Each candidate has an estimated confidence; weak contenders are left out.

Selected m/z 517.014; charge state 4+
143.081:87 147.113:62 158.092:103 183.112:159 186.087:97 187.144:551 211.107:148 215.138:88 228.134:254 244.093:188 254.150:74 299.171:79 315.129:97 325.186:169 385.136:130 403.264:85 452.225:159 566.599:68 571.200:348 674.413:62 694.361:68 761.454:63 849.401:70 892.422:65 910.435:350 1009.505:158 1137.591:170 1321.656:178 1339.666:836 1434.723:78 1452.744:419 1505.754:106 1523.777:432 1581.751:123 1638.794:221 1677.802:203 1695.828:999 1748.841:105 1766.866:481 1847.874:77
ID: LNAAGDAISDKVSENKHD(-h2o)AK, probability 85%
PTMs: dehydration on D18
Share of listed intensity explained: 74%
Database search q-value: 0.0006
Observed mass: 2064.027 Da
Order taken from the database: L1-N2, S9-D10, S13-E14, N15-K16, H17-D18
Assignments:
m/z 147.113: y1
m/z 452.225: y4
m/z 694.361: y6
m/z 910.435: y8
m/z 1009.505: y9
m/z 1137.591: y10
m/z 1339.666: y12
m/z 1452.744: y13
m/z 1523.777: y14
m/z 1638.794: y15
m/z 1695.828: y16
m/z 1766.866: y17
m/z 228.134: b2
m/z 299.171: b3
m/z 1847.874: b18
m/z 892.422: y8-H2O
m/z 1321.656: y12-H2O
m/z 1434.723: y13-H2O
m/z 1677.802: y16-H2O
m/z 1748.841: y17-H2O
m/z 211.107: b2-NH3
m/z 143.081: int(AA)
m/z 158.092: int(NA-CO)
m/z 186.087: int(NA)
m/z 244.093: int(EN)
m/z 315.129: int(AAGD)

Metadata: Sampled organism(s): Sordaria macrospora. Recorded for this sample: strain: R19027 (wild type); genotype: wild type; genome: PRJNA391581; material: mycelium; time: 7 days; medium: BMM liquid medium; method: trypsin digestion, pH 8. For digestion, trypsin was used.